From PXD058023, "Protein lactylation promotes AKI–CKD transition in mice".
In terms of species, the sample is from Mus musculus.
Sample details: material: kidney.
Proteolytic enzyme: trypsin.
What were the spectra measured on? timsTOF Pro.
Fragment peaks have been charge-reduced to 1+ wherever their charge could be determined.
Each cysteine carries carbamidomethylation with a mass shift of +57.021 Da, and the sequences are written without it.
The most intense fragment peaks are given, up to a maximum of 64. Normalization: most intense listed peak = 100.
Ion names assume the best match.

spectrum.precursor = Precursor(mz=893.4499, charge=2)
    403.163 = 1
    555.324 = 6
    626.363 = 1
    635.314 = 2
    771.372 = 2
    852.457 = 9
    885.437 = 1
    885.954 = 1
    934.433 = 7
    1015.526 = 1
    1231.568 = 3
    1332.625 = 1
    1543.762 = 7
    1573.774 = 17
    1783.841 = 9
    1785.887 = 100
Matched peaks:
y(5)	555.324
y(6)	626.363
y(8)	852.457
y(9)	1015.526
y(13)	1543.762
b(3)	403.163
b(6)	771.372
b(7)	934.433
b(10)	1231.568
p	1785.887
Best candidate: IECGPK[hydroxyisobutyryl]YPEAPPSVR - 35%
Precursor neutral mass: 1784.885 Da